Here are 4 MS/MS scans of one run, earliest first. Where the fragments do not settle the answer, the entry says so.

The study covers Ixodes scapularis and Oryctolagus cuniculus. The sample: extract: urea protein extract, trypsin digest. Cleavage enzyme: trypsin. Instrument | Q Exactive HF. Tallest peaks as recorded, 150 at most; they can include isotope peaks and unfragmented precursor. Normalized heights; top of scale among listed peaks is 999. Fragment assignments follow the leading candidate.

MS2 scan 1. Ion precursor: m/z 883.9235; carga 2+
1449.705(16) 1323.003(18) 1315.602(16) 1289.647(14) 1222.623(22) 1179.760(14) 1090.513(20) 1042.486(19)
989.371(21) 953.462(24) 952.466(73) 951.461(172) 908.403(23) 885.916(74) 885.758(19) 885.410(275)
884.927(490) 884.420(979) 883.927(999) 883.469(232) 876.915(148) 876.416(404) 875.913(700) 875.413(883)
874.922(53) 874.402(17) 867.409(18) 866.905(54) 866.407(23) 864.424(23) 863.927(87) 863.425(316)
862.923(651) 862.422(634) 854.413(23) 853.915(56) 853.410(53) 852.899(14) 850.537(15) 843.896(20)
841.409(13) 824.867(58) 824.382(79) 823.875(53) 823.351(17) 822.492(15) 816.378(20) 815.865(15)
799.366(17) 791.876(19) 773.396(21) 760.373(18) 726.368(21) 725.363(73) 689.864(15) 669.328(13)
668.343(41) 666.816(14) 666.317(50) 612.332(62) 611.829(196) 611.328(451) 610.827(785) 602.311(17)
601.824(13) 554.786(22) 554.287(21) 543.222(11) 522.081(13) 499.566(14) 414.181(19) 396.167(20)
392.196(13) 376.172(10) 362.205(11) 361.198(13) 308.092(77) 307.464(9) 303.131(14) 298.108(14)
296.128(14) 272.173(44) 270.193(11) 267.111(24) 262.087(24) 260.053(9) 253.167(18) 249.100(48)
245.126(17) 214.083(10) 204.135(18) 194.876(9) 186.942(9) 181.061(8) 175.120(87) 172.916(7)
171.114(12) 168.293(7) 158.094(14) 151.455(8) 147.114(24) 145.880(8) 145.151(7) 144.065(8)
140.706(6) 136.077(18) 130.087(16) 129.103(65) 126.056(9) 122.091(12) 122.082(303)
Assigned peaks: 175.120 = y1 | 725.363 = y7 | 951.461 = y9 | 554.287 = y10²⁺ | 610.827 = y11²⁺ | 668.343 = y12²⁺ | 303.131 = b3 | 1042.486 = b9 | 158.094 = y1-NH3 | 245.126 = y2-NH3 | 392.196 = y3-NH3 | 601.824 = y11-H2O²⁺ | 602.311 = y11-NH3²⁺ | 214.083 = b2-H2O | 799.366 = b7-NH3 | 874.922 = p-H2O²⁺ | 875.413 = p-NH3²⁺ | 883.927 = p²⁺ | 270.193 = int(IR) | 554.786 = y10²⁺ 13C | 611.328 = y11²⁺ 13C | 611.829 = y11²⁺ 13C2 | 612.332 = y11²⁺ 13C3 | 726.368 = y7 13C | 875.913 = p-NH3²⁺ 13C | 876.416 = p-NH3²⁺ 13C2 | 876.915 = p-NH3²⁺ 13C3 | 952.466 = y9 13C | 953.462 = y9 13C2
Proposed peptide: [+43.0058]-STAEDIRPEASASFSR (0.35)

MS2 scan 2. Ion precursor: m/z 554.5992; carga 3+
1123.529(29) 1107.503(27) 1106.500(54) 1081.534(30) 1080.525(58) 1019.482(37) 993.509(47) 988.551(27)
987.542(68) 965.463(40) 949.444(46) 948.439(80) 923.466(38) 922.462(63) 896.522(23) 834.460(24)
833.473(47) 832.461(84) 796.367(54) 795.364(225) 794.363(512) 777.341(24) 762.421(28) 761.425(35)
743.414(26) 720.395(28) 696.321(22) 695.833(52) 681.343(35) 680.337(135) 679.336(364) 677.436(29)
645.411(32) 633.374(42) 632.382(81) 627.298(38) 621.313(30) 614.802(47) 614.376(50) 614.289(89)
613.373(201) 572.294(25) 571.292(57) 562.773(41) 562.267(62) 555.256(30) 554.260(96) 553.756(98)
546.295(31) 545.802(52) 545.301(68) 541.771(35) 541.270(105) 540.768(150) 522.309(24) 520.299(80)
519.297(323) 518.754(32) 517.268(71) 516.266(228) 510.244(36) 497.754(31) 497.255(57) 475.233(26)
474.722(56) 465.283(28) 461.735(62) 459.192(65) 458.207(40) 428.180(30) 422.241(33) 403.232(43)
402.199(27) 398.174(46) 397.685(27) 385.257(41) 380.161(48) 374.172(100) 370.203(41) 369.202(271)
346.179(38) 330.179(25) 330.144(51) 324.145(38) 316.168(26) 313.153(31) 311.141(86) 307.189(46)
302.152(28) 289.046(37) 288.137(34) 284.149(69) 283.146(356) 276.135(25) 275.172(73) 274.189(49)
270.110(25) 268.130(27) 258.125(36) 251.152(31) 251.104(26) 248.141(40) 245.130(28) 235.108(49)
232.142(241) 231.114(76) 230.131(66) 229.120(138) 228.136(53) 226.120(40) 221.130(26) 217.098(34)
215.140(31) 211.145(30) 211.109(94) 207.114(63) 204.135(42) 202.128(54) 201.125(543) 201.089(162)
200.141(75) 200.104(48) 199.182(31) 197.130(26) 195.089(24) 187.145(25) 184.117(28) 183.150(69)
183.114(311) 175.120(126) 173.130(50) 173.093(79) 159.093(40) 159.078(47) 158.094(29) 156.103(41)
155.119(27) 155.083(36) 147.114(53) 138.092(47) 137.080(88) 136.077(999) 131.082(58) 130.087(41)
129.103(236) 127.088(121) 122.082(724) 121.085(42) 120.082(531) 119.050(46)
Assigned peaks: no assignments
Proposed peptide: no reliable match

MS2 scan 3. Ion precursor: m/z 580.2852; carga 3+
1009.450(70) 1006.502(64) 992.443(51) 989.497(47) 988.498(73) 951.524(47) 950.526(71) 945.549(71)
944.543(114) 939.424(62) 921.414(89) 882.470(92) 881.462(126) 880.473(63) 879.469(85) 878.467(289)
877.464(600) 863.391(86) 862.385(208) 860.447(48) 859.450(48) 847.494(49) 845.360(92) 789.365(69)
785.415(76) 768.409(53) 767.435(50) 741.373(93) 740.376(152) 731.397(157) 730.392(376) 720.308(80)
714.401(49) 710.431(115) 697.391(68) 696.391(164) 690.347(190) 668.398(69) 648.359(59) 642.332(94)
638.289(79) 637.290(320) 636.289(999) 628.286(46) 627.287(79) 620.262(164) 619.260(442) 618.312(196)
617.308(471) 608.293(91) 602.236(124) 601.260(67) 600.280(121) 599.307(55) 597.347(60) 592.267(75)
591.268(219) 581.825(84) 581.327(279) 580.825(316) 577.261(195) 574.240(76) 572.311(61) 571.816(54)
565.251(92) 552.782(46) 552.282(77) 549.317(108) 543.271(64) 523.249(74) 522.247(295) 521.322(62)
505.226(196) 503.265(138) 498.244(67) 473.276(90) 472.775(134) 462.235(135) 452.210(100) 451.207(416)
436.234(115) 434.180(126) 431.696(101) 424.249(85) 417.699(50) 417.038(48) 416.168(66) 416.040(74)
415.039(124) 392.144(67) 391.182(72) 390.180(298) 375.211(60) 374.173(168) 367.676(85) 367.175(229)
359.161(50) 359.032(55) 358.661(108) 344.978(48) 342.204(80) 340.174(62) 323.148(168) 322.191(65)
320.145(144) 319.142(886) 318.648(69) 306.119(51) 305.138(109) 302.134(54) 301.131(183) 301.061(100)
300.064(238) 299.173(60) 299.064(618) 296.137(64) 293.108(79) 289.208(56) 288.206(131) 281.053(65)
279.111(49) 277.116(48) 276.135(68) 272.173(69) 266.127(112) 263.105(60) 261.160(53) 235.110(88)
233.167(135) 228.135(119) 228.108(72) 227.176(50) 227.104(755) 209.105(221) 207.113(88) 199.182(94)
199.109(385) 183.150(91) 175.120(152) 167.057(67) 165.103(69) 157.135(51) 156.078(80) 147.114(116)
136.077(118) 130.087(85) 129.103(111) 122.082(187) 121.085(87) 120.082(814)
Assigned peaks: 319.142 = y2 | 390.180 = y3 | 503.265 = y4 | 617.308 = y5 | 730.392 = y6 | 877.464 = y7 | 1006.502 = y8 | 552.282 = y9²⁺ | 323.148 = b3 | 451.207 = b4 | 522.247 = b5 | 636.289 = b6 | 318.648 = b6²⁺ | 367.175 = b7²⁺ | 862.385 = b8 | 431.696 = b8²⁺ | 1009.450 = b9 | 505.226 = b9²⁺ | 301.131 = y2-H2O | 600.280 = y5-NH3 | 988.498 = y8-H2O | 305.138 = b3-H2O | 306.119 = b3-NH3 | 434.180 = b4-NH3 | 619.260 = b6-NH3 | 358.661 = b7-NH3²⁺ | 845.360 = b8-NH3 | 608.293 = a6 | 199.109 = int(PE-CO) | 209.105 = int(AH) | 227.104 = int(PE) | 228.135 = int(LN) | 233.167 = int(FL-CO) | 261.160 = int(FL) | 266.127 = int(HQ) | 299.173 = int(NLA) | 322.191 = int(LAH) | 374.173 = int(PEF) | 436.234 = int(NLAH) | 120.082 = imm F | 136.077 = imm Y | 121.085 = imm F 13C | 228.108 = int(PE) 13C | 302.134 = y2-H2O 13C | 320.145 = y2 13C | 359.161 = b7-NH3²⁺ 13C | 367.676 = b7²⁺ 13C | 391.182 = y3 13C | 452.210 = b4 13C | 523.249 = b5 13C | 552.782 = y9²⁺ 13C | 618.312 = y5 13C | 620.262 = b6-NH3 13C | 637.290 = b6 13C | 638.289 = b6 13C2 | 731.397 = y6 13C | 863.391 = b8 13C | 878.467 = y7 13C | 879.469 = y7 13C2 | 880.473 = y7 13C3 | 989.497 = y8-H2O 13C
Proposed peptide: ANHQANPEFLNLAHY (0.99)
Intensity explained: 59%
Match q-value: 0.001
Residues the ladder does not order: A1-H3, H14-Y15

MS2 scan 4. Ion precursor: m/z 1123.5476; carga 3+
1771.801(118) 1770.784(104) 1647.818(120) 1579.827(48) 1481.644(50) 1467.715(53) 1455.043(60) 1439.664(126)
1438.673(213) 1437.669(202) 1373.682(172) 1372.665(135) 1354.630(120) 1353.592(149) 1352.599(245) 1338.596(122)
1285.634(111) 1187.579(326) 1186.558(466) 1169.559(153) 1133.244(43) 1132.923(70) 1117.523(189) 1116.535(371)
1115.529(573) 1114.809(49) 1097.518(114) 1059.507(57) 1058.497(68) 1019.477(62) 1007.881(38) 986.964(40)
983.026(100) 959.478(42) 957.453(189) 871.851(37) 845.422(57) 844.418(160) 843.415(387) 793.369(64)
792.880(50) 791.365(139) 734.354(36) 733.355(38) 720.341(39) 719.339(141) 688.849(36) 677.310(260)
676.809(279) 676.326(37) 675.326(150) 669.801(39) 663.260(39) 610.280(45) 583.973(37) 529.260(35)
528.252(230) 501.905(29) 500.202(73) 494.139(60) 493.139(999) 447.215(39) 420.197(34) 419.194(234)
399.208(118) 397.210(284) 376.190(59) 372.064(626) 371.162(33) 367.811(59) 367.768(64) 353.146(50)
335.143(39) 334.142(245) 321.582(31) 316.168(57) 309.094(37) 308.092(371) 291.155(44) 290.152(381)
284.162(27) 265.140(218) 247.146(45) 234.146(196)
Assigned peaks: 234.146 = y2 | 397.210 = y3 | 528.252 = y4 | 675.326 = y5 | 843.415 = y7 | 957.453 = y8 | 1058.497 = y9 | 1115.529 = y10 | 1186.558 = y11 | 1285.634 = y12 | 1372.665 = y13 | 290.152 = b2 | 419.194 = b3 | 1338.596 = b11 | 669.801 = b11²⁺ | 1437.669 = b12 | 719.339 = b12²⁺ | 792.880 = b13²⁺ | 1770.784 = b15 | 1097.518 = y10-H2O | 1169.559 = y11-NH3 | 1354.630 = y13-H2O | 1467.715 = y14-H2O | 1117.523 = p-H2O³⁺ | 247.146 = int(VF) | 316.168 = int(PAF) | 334.142 = int(FAD) | 371.162 = int(EPGS) | 376.190 = int(EVF) | 500.202 = int(PGSEE) | 291.155 = b2 13C | 335.143 = int(FAD) 13C | 420.197 = b3 13C | 529.260 = y4 13C | 676.326 = y5 13C | 844.418 = y7 13C | 845.422 = y7 13C2 | 1059.507 = y9 13C | 1116.535 = y10 13C | 1438.673 = b12 13C | 1439.664 = b12 13C2 | 1771.801 = b15 13C
Proposed peptide: [+43.0058]-FVEPGSEEYKEVFADLLSVAGTNPAFMYSK (0.75)